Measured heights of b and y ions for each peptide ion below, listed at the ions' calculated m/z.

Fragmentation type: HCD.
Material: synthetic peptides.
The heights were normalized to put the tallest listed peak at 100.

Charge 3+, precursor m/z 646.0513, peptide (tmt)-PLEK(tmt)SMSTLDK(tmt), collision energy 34
376.276 100 y1
463.807 12 b4^2
491.303 25 y2
507.323 25 b5^2
569.350 25 b3
572.844 25 b6^2
604.387 12 y3
616.360 25 b7^2
666.883 25 b8^2
684.402 12 y8^2
705.434 12 y4
748.923 12 y9^2
780.939 50 b10^2
792.466 25 y5

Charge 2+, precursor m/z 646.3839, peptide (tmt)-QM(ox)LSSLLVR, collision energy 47
175.119 100 y1
274.187 11 y2
358.229 44 b1
387.271 8 y3
500.355 13 y4
505.264 7 b2
587.388 15 y5
618.348 4 b3
674.420 11 y6
705.380 3 b4
787.504 9 y7
792.412 8 b5
905.496 1 b6

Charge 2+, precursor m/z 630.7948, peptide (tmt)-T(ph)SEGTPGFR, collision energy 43
175.119 100 y1
322.187 8 y2
379.209 5 y3
476.262 60 y4
498.216 2 b2
577.309 7 y5
627.259 4 b3
634.331 51 y6
684.280 4 b4
763.373 12 y7
850.405 25 y8

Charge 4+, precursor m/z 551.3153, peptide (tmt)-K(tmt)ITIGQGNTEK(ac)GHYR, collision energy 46
175.119 55 y1
238.124 11 y3^2
266.635 8 y4^2
294.218 14 b1^2
338.182 38 y2
350.760 25 b2^2
351.688 7 y5^2
401.284 100 b3^2
457.826 42 b4^2
475.241 17 y3
486.336 59 b5^2
532.263 66 y4
550.366 43 b6^2
578.876 27 b7^2
587.428 14 b1
635.898 25 b8^2
700.512 7 b2
702.368 41 y5
801.560 9 b3
831.411 12 y6
932.458 6 y7
971.665 6 b5

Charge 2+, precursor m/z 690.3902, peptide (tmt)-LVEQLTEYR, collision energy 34
175.119 36 y1
338.182 100 y2
343.254 42 b1
442.323 20 b2
467.225 3 y3
568.273 4 y4
571.365 19 b3
699.424 23 b4
809.415 8 y6
812.508 11 b5
913.556 7 b6
938.458 8 y7
1037.526 12 y8
1042.598 15 b7
1205.661 3 b8

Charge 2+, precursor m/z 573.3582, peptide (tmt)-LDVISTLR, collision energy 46
175.119 67 y1
288.203 9 y2
343.254 13 b1
389.251 5 y3
402.235 3 y7^2
458.281 100 b2
476.283 7 y4
557.350 70 b3
589.367 6 y5
670.434 26 b4
688.435 32 y6
757.466 14 b5
803.462 9 y7
858.513 2 b6

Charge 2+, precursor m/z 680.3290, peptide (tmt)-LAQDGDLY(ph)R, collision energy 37
175.119 59 y1
343.254 63 b1
414.291 34 b2
418.149 9 y2
531.233 100 y3
542.350 23 b3
646.260 4 y4
657.377 72 b4
703.281 98 y5
714.398 8 b5
818.308 12 y6
829.425 100 b6
942.509 24 b7
946.367 2 y7
1017.404 36 y8